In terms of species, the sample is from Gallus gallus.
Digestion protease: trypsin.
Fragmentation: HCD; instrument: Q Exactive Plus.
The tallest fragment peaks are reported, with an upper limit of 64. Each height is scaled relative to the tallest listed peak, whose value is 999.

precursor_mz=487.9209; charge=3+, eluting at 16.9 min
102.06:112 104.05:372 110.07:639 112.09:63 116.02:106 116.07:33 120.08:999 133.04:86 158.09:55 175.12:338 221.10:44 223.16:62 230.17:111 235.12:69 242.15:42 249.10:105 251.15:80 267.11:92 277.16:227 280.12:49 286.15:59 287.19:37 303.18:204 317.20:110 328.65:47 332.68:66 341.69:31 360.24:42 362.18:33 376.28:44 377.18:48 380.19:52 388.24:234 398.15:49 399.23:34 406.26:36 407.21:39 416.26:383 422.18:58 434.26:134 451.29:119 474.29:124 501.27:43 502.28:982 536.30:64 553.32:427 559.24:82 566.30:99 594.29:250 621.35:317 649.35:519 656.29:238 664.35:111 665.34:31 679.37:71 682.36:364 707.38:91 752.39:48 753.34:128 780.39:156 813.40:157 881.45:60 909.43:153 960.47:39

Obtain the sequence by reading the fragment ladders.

A precursor at m/z 487.9209 with charge 3+ means a neutral mass of 1460.741 Da.

y-ion ladder, read starting at the C-terminus, from H2O plus a proton (19.018):
y1 175.12: +156.10 = R
y2 303.18: +128.06 = Q
y3 416.26: +113.08 = L/I
y4 553.32: +137.06 = H
y5 682.36: +129.04 = E
y6 813.40: +131.04 = M
y7 960.47: +147.07 = F
Between the last y ion and the whole peptide (MH+): 501.28 = a stretch that the mass alone does not identify

b series | from N-terminus | start H+ (1.007):
b1 317.20: +316.19 = S with the terminal +229.16
b2 388.24: +71.04 = A
b3 502.28: +114.04 = N
b4 649.35: +147.07 = F
b5 780.39: +131.04 = M
b6 909.43: +129.04 = E

The matched sequence, (tmt)-SANFMEHLQR, has a theoretical mass of 1460.740 Da. Telling L from I takes more than these masses.

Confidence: 99%
Peak annotations: y1 +R = 175.12, y2 +Q = 303.18, y3 +L = 416.26, y4 +H = 553.32, y4²⁺ = 277.16, y5 +E = 682.36, y5²⁺ = 341.69, y6 +M = 813.40, y6²⁺ = 407.21, y7 +F = 960.47, b1 +(tmt)-S = 317.20, b2 +A = 388.24, b3 +N = 502.28, b4 +F = 649.35, b5 +M = 780.39, b6 +E = 909.43, y1-NH3 = 158.09, y2-NH3 = 286.15, y3-NH3 = 399.23, y4-NH3 = 536.30, y5-H2O = 664.35, y5-H2O²⁺ = 332.68, a2 = 360.24, a3 = 474.29, a4 = 621.35, a5 = 752.39, int(HL-CO) = 223.16, int(LQ) = 242.15, int(EH-H2O) = 249.10, int(HL) = 251.15, int(EH) = 267.11, int(EHL-H2O) = 362.18, int(EHL) = 380.19, int(MEH) = 398.15, Imm-E = 102.06, Imm-M = 104.05, Imm-H = 110.07, Imm-R-NH3 = 112.09, Imm-F = 120.08, cleaved tag = 230.17
Probable co-eluting peptide: (tmt)-GFC(cam)LPPHC(cam)SR/3 at m/z 487.24, with y3 = 422.18, b2 = 434.26, y4 = 559.24, b3 = 594.29, y5 = 656.29, b4 = 707.38, y6 = 753.34